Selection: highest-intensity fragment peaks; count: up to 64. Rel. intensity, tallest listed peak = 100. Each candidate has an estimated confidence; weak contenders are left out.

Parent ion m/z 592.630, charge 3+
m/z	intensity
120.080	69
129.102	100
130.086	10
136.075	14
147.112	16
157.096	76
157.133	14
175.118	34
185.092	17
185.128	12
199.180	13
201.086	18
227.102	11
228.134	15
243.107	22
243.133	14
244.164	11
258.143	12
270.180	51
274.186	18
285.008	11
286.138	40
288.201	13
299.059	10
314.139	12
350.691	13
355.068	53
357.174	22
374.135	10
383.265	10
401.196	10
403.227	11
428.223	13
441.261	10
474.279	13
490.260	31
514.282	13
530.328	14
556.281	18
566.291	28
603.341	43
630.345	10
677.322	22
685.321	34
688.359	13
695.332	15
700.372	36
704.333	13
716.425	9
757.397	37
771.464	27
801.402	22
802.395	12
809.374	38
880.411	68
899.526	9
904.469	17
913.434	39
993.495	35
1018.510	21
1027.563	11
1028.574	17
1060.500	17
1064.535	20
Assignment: (carb)-IEAINQAIANEYEVR (0.90)
Mods: carbamylation on the N-terminus | Backbone bonds with an ion: 12 of 14 | Source protein: Protein FAM98A (FAM98A, Q8NCA5) | Position in protein: 204-218 | Taxon: Homo sapiens | Order not shown by the fragments: I4-Q6
Fragment matches: 129.102 = a1+ | 136.075 = imm(Y) | 157.096 = b1+ | 175.118 = y1+ | 258.143 = a2+ | 274.186 = y2+ | 286.138 = b2+ | 357.174 = b3+ | 403.227 = y3+ | 566.291 = y4+ | 677.322 = y5-H2O+ | 695.332 = y5+ | 801.402 = y14-H2O++ | 809.374 = y6+ | 880.411 = y7+ | 993.495 = y8+ | 1064.535 = y9+

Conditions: The sample derives from Homo sapiens. Experimental condition: run type: fraction series; strain: HEK293; material: cells; dose: 1 mg peptide; fraction: 01. The digesting enzyme was trypsin. These are HCD spectra.